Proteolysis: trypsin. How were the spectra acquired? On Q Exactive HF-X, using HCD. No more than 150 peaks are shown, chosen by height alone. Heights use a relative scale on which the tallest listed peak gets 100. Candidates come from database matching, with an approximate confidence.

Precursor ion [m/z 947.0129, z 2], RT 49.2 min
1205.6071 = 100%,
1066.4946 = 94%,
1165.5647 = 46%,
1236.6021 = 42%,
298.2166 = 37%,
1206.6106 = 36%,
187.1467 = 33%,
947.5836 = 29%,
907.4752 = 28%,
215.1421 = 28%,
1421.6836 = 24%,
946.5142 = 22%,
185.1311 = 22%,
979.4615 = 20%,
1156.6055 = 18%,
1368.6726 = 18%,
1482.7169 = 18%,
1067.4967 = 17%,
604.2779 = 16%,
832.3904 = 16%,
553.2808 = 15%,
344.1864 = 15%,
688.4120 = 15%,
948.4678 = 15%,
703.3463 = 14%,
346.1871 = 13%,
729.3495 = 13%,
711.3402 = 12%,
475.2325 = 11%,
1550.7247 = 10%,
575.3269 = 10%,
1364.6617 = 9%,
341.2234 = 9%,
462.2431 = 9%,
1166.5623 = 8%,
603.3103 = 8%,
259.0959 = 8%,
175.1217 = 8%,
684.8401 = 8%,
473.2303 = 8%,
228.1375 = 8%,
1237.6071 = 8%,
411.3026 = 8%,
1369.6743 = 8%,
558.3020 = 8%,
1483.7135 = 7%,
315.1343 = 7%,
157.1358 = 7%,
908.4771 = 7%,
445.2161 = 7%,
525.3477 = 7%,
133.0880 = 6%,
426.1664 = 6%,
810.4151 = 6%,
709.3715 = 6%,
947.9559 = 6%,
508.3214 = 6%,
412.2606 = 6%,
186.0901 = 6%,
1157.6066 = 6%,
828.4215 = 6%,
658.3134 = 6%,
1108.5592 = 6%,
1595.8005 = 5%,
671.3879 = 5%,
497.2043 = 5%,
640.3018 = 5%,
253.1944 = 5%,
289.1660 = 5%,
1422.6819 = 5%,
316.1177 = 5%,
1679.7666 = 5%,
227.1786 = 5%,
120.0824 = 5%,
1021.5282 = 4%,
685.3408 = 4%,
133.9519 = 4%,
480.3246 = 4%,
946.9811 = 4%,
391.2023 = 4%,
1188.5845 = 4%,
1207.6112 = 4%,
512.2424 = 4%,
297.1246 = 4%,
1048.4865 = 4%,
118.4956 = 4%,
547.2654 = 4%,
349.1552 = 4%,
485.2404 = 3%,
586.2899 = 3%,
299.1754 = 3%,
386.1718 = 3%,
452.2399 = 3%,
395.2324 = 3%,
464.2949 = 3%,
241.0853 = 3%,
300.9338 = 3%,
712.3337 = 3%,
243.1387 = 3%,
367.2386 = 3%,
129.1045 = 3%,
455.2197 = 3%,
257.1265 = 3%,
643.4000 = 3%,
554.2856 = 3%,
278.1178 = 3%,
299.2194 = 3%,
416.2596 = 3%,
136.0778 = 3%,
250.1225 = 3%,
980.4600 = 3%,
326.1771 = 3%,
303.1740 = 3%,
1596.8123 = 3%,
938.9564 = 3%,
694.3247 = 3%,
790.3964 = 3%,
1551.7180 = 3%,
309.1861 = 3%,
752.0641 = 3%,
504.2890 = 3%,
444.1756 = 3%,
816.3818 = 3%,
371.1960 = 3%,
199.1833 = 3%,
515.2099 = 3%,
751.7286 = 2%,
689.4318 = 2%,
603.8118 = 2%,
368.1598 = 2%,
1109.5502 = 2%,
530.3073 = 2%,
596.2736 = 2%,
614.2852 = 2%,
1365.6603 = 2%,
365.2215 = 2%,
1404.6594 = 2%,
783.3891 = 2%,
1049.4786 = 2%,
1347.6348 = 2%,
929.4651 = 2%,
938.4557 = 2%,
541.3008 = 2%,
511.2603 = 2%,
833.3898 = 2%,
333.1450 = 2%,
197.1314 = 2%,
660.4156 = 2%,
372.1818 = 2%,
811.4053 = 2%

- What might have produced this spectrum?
  AIILNYPSNPTGVTYNR
Est. probability: 0.99

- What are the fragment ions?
  136.0778 -> Imm-Y; 157.1358 -> a2; 175.1217 -> y1; 185.1311 -> b2; 289.1660 -> y2; 298.2166 -> b3; 299.2194 -> b3 iso1; 341.2234 -> int(ILN); 391.2023 -> int(LNY); 411.3026 -> b4; 504.2890 -> int(ILNY); 508.3214 -> b5-17; 511.2603 -> y9^2; 525.3477 -> b5; 553.2808 -> y4; 554.2856 -> y4 iso1; 603.3103 -> y11^2; 603.8118 -> y11^2 iso1; 660.4156 -> a6; 671.3879 -> b6-17; 684.8401 -> y12^2; 685.3408 -> y12^2 iso1; 688.4120 -> b6; 709.3715 -> y6; 810.4151 -> y7; 907.4752 -> y8; 908.4771 -> y8 iso1; 1021.5282 -> y9; 1108.5592 -> y10; 1188.5845 -> y11-17; 1205.6071 -> y11; 1206.6106 -> y11 iso1; 1207.6112 -> y11 iso2; 1368.6726 -> y12; 1369.6743 -> y12 iso1; 1482.7169 -> y13; 1483.7135 -> y13 iso1; 1595.8005 -> y14; 1596.8123 -> y14 iso1
Probably co-isolated: TLEEGQAVSFEVEEGNR (2+), giving 215.1421 -> b2; 344.1864 -> b3; 346.1871 -> y3; 473.2303 -> b4; 475.2325 -> y4; 604.2779 -> y5; 658.3134 -> b6; 703.3463 -> y6; 729.3495 -> b7; 828.4215 -> b8; 832.3904 -> y7; 979.4615 -> y8; 1066.4946 -> y9; 1165.5647 -> y10; 1236.6021 -> y11; 1364.6617 -> y12; 1421.6836 -> y13; 1550.7247 -> y14; 1679.7666 -> y15